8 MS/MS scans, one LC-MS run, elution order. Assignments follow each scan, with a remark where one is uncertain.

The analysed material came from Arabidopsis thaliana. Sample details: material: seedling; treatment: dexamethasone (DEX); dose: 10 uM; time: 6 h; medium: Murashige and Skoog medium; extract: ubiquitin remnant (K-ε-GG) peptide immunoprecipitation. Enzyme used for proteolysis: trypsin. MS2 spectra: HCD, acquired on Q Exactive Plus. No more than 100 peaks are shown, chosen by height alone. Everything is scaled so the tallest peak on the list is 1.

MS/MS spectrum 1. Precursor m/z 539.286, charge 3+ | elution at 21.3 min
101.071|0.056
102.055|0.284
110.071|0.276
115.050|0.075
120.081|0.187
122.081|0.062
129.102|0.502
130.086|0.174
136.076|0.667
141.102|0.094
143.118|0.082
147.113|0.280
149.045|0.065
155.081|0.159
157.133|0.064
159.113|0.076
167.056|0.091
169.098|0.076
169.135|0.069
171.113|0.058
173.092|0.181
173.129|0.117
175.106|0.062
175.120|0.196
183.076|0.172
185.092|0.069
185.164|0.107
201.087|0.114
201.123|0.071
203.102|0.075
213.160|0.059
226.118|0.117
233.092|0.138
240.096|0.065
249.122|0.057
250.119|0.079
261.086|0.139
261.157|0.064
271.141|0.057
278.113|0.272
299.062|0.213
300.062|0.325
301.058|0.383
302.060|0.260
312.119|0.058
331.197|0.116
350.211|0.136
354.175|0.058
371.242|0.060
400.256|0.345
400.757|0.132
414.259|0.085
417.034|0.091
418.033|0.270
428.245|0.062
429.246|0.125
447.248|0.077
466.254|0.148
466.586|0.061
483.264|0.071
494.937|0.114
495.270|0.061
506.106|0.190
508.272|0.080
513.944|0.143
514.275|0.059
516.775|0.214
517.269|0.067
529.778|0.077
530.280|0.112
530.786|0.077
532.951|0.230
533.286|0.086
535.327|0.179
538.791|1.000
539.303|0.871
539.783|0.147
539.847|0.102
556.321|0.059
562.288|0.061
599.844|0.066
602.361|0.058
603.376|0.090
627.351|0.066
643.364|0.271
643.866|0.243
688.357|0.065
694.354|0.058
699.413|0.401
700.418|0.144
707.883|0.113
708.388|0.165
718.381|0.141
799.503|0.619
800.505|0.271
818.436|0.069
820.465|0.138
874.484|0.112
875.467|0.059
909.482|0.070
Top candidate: EAESEK[GG]KPGGISLR as its M+1 isotope
Estimated confidence: strong
Ions assigned:
- 102.055: a1
- 173.092: a2
- 175.120: y1
- 183.076: b2-H2O
- 201.087: b2
- 312.119: b3-H2O
- 350.211: y7++
- 414.259: y8++
- 429.246: y11+++
- 532.951: parent-H2O+++
- 533.286: parent-H2O+++ 13C
- 535.327: y9++
- 599.844: y10++
- 602.361: y6
- 643.364: y11++
- 643.866: y11++ 13C
- 699.413: y7
- 700.418: y7 13C
- 707.883: y12++
- 708.388: y12++ 13C

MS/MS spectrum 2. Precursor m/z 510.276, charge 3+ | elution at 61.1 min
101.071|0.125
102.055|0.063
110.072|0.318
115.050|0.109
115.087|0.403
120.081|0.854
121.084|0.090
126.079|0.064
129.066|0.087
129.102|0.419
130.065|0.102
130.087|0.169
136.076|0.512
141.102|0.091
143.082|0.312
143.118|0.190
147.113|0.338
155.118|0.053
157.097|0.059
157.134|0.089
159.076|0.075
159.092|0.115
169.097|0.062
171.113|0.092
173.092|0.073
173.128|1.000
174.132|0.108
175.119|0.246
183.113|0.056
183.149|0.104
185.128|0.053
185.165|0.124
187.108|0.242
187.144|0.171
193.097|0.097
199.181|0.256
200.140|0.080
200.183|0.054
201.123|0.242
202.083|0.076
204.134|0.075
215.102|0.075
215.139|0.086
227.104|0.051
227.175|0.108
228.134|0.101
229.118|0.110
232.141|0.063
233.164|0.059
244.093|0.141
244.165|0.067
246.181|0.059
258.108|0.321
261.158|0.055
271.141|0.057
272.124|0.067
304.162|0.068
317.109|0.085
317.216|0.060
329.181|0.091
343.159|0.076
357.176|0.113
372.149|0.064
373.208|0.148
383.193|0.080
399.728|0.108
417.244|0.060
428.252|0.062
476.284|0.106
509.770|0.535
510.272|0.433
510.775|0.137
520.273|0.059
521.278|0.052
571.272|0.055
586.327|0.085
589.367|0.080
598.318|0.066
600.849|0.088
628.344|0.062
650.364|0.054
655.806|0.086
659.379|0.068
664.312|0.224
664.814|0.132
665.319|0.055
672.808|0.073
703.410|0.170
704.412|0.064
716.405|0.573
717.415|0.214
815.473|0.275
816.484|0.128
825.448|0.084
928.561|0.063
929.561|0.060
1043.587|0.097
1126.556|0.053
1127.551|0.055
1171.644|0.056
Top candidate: AADVGADLVGK[GG]IER as its M+1 isotope
Estimated confidence: very strong
Ions assigned:
- 102.055: immonium E
- 115.087: a2
- 143.082: b2
- 175.119: y1
- 228.134: int VGA
- 244.093: int GAD
- 258.108: b3
- 272.124: int DVG
- 304.162: y2
- 329.181: a4
- 343.159: int ADVG
- 357.176: b4
- 399.728: y6-NH3++
- 417.244: y3
- 586.327: y10++
- 659.379: y4
- 716.405: y5
- 717.415: y5 13C
- 815.473: y6
- 928.561: y7
- 929.561: y7 13C
- 1043.587: y8
- 1171.644: y10

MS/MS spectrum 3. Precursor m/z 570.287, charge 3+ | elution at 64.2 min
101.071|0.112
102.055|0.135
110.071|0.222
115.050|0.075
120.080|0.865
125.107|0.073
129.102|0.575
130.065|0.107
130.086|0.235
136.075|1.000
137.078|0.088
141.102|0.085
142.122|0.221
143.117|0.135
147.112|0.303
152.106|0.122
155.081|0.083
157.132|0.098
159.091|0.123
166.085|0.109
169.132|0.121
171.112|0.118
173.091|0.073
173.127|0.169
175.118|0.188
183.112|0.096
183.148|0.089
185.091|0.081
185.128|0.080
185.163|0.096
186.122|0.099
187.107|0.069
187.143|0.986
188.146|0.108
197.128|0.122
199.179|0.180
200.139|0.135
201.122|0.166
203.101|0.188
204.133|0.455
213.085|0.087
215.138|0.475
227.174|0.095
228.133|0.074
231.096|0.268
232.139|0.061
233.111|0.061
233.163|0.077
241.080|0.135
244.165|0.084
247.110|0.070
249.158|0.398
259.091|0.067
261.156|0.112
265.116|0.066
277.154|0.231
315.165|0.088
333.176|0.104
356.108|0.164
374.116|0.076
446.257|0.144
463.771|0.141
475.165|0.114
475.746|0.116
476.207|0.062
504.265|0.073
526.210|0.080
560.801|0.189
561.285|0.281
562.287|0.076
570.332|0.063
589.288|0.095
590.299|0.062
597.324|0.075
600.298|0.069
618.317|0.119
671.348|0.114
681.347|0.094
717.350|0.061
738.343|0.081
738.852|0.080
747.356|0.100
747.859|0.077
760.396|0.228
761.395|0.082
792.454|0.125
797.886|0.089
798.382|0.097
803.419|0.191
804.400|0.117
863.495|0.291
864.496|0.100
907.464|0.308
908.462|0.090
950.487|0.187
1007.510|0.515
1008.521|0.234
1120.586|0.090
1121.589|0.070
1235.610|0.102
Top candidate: LTEEDLGFK[GG]DLEGK as its M+1 isotope
Estimated confidence: very strong
Ions assigned:
- 102.055: immonium E
- 120.080: immonium F
- 129.102: y1-H2O
- 130.086: y1-NH3
- 147.112: y1
- 186.122: y2-H2O
- 187.107: y2-NH3
- 187.143: a2
- 188.146: a2 13C
- 197.128: b2-H2O
- 204.133: y2
- 215.138: b2
- 315.165: y3-H2O
- 333.176: y3
- 356.108: int EED-H2O
- 374.116: int EED
- 446.257: y4
- 475.165: int TEED
- 475.746: y7++
- 504.265: y8++
- 560.801: y9++
- 561.285: y5
- 562.287: y5 13C
- 600.298: int K[GG]DLE
- 618.317: y10++
- 738.343: y12-H2O++
- 747.356: y12++
- 747.859: y12++ 13C
- 797.886: y13++
- 798.382: y13++ 13C
- 803.419: y6
- 950.487: y7
- 1007.510: y8
- 1008.521: y8 13C
- 1120.586: y9
- 1121.589: y9 13C
- 1235.610: y10

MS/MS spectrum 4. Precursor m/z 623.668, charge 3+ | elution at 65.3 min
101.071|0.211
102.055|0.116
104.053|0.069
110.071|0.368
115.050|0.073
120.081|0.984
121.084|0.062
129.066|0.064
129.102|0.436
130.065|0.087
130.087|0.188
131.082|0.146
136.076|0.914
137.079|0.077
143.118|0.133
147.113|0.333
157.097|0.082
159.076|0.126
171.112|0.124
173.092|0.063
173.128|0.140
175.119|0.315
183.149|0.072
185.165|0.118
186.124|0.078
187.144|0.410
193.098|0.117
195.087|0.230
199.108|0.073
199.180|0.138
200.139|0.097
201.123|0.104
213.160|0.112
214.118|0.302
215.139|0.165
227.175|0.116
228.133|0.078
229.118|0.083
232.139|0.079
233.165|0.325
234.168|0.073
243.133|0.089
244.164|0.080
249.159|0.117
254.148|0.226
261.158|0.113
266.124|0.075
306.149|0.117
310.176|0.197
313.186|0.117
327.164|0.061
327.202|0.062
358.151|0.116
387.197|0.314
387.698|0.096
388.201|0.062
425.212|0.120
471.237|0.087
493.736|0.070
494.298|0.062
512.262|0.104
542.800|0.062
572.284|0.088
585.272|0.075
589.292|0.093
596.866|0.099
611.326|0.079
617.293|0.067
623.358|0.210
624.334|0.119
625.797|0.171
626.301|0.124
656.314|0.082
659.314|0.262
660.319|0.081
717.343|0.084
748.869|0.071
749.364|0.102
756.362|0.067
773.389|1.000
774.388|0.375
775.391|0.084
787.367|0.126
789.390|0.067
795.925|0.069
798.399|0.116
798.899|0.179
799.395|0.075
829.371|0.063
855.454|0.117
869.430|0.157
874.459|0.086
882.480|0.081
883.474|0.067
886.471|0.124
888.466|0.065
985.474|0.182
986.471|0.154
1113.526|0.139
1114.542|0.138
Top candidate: VNVIEAQDLIPSDK[GG]GR as its M+1 isotope
Estimated confidence: strong
Ions assigned:
- 101.071: immonium Q
- 102.055: immonium E
- 175.119: y1
- 186.124: a2
- 214.118: b2
- 232.139: y2
- 313.186: b3
- 327.202: int NVI
- 387.197: y6++
- 387.698: y6++ 13C
- 388.201: y6++ 13C2
- 659.314: y5-NH3
- 660.319: y5-NH3 13C
- 756.362: y6-NH3
- 773.389: y6
- 774.388: y6 13C
- 775.391: y6 13C2
- 869.430: b8
- 886.471: y7

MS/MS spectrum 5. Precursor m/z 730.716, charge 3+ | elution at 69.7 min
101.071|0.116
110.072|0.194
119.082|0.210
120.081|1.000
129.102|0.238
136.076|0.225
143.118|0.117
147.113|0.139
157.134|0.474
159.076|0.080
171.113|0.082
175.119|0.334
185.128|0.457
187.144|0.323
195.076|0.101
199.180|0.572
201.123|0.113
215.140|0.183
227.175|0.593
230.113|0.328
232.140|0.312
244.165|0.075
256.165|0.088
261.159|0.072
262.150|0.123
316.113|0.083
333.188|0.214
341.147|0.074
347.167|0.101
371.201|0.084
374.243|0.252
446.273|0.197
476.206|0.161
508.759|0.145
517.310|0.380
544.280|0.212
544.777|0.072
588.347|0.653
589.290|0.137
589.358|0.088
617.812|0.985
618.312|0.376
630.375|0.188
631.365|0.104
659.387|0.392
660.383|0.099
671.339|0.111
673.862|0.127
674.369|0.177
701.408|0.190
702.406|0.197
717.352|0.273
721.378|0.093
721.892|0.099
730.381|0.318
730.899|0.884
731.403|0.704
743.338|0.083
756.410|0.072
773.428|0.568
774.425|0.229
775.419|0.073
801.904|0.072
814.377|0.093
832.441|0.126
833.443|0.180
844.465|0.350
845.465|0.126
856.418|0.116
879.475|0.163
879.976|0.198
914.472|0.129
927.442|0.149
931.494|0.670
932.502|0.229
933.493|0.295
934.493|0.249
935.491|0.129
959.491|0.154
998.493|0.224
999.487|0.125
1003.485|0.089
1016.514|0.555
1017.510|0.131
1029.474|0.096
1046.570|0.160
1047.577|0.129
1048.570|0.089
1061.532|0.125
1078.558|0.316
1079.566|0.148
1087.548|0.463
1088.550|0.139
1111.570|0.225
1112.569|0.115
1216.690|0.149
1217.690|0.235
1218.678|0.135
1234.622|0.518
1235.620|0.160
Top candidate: ALAGQK[GG]DEALFSANAAALASR as its M+1 isotope
Estimated confidence: very strong
Ions assigned:
- 101.071: immonium Q
- 120.081: immonium F
- 157.134: a2
- 175.119: y1
- 185.128: b2
- 256.165: b3
- 262.150: y2
- 316.113: int DEA
- 333.188: y3
- 446.273: y4
- 517.310: y5
- 588.347: y6
- 659.387: y7
- 730.381: parent+++
- 756.410: y8-NH3
- 773.428: y8
- 774.425: y8 13C
- 844.465: y9
- 845.465: y9 13C
- 914.472: y10-NH3
- 927.442: b8
- 931.494: y10
- 932.502: y10 13C
- 998.493: b9
- 999.487: b9 13C
- 1061.532: y11-NH3
- 1078.558: y11
- 1079.566: y11 13C
- 1111.570: b10
- 1112.569: b10 13C

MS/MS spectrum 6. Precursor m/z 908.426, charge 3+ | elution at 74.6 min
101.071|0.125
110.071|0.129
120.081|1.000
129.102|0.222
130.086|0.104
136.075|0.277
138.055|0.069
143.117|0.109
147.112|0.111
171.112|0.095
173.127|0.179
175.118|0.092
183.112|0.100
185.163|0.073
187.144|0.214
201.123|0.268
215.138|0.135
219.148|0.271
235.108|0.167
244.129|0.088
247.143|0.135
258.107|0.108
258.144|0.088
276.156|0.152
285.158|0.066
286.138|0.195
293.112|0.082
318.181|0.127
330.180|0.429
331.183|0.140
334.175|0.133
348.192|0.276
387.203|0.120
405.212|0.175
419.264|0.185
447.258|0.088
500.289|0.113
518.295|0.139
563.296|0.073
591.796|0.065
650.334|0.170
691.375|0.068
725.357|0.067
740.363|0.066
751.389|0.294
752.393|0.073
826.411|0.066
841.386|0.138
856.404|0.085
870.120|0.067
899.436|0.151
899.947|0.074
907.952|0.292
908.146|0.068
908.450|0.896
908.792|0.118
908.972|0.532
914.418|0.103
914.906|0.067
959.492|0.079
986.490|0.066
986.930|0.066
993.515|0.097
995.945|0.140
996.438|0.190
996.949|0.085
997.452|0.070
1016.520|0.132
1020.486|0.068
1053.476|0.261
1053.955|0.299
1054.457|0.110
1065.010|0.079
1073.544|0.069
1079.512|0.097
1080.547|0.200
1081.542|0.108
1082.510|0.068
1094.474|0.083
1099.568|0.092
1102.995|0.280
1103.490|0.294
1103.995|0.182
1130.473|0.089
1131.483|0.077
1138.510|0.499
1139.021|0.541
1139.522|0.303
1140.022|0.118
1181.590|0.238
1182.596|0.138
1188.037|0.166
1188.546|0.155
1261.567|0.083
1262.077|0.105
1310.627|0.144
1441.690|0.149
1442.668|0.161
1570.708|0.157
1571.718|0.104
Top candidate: LSFVAVDYEQEMETSK[GG]TSSSIEK as its M+1 isotope
Estimated confidence: weak
Lower-ranked matches: LSFVAVDYEQ[Deamidated]EMETSK[GG]TSSSIEK (weak)
The extra dalton could be deamidation or an isotope peak.
Ions assigned for the leading candidate:
- 101.071: immonium Q
- 120.081: immonium F
- 129.102: y1-H2O
- 130.086: y1-NH3
- 136.075: immonium Y
- 143.117: int VA-CO
- 147.112: y1
- 171.112: int VA
- 173.127: a2
- 183.112: b2-H2O
- 201.123: b2
- 219.148: int FV-CO
- 235.108: int SF
- 247.143: int FV
- 258.107: int EQ
- 258.144: y2-H2O
- 276.156: y2
- 286.138: int AVD
- 293.112: int YE
- 318.181: int FVA
- 330.180: b3-H2O
- 331.183: b3-H2O 13C
- 334.175: int SFV
- 348.192: b3
- 405.212: int SFVA
- 419.264: a4
- 447.258: b4
- 500.289: b5-H2O
- 518.295: b5
- 563.296: y5
- 650.334: y6
- 751.389: y7
- 752.393: y7 13C
- 841.386: y14-NH3++
- 914.418: y15++
- 986.930: y16-H2O++
- 993.515: y8
- 995.945: y16++
- 1053.476: y17++
- 1080.547: y9
- 1081.542: y9 13C
- 1094.474: y18-NH3++
- 1102.995: y18++
- 1103.490: y18++ 13C
- 1103.995: y18++ 13C2
- 1138.510: y19++
- 1139.021: y19++ 13C
- 1139.522: y19++ 13C2
- 1140.022: y19++ 13C3
- 1181.590: y10
- 1182.596: y10 13C
- 1188.037: y20++
- 1188.546: y20++ 13C
- 1261.567: y21++
- 1262.077: y21++ 13C
- 1310.627: y11
- 1441.690: y12
- 1570.708: y13
- 1571.718: y13 13C

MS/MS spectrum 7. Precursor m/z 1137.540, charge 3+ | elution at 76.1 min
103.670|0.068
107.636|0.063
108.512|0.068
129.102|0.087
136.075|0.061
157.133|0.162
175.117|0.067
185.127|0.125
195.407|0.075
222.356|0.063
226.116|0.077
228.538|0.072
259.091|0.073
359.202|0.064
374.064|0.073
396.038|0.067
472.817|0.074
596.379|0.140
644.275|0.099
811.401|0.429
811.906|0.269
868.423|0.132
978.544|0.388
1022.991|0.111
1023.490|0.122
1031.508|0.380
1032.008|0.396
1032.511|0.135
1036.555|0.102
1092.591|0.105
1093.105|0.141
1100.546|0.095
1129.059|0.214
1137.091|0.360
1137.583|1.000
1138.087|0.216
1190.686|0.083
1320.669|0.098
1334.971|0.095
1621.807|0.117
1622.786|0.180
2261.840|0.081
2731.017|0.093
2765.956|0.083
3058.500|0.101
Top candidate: ALEEQYGGEEELPQTNPGFNNNPPFKFTK[GG] as its M+1 isotope
Estimated confidence: weak
Lower-ranked matches: ALEEQYGGEEELPQTNPGFNNNPPFK[GG]FTK as its M+1 isotope (weak)
Same sequence; the site is what is uncertain.
Ions assigned for the leading candidate:
- 136.075: immonium Y
- 157.133: a2
- 185.127: b2
- 226.116: int PQ
- 259.091: int EE
- 644.275: int PGFNNN
- 811.401: y13++
- 811.906: y13++ 13C
- 868.423: y14++
- 978.544: y7
- 1022.991: y17-NH3++
- 1023.490: y17-NH3++ 13C
- 1031.508: y17++
- 1032.008: y17++ 13C
- 1032.511: y17++ 13C2
- 1092.591: y8
- 1320.669: y10
- 1621.807: y13

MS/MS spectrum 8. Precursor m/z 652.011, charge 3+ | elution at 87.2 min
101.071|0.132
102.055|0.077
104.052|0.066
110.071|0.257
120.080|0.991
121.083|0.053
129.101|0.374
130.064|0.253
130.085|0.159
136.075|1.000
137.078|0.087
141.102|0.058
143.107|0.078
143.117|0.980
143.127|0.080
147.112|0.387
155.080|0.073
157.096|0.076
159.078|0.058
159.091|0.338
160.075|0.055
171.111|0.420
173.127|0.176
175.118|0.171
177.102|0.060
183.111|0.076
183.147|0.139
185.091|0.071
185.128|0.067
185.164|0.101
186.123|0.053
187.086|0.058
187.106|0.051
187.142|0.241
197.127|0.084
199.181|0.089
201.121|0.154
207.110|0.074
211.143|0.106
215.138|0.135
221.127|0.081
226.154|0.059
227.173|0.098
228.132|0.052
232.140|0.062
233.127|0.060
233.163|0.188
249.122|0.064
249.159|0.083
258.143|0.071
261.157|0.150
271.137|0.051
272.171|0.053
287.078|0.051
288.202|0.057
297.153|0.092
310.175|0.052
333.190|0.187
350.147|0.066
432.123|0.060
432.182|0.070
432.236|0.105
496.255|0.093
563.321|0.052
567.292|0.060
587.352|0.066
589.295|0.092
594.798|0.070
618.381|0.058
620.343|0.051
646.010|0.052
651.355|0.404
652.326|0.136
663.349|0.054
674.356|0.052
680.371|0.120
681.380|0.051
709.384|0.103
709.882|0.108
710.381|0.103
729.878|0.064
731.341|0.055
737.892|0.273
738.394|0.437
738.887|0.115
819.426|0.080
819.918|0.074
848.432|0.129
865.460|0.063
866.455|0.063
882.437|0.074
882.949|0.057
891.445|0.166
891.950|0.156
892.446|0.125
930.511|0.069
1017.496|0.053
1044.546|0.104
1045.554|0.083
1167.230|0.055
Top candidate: GLSGYGPYLNHILAYWK as its M+2 isotope
Estimated confidence: very strong
Ions assigned:
- 110.071: immonium H
- 129.101: y1-H2O
- 130.085: y1-NH3
- 136.075: immonium Y
- 137.078: immonium Y 13C
- 143.117: a2
- 147.112: y1
- 159.091: immonium W
- 171.111: b2
- 258.143: b3
- 297.153: b4-H2O
- 333.190: y2
- 496.255: y3
- 567.292: y4
- 663.349: y5-NH3
- 680.371: y5
- 681.380: y5 13C
- 709.384: y11++
- 709.882: y11++ 13C
- 710.381: y11++ 13C2
- 737.892: y12++
- 738.394: y12++ 13C
- 819.426: y13++
- 882.437: y15-H2O++
- 891.445: y15++
- 891.950: y15++ 13C
- 892.446: y15++ 13C2
- 930.511: y7
- 1044.546: y8
- 1045.554: y8 13C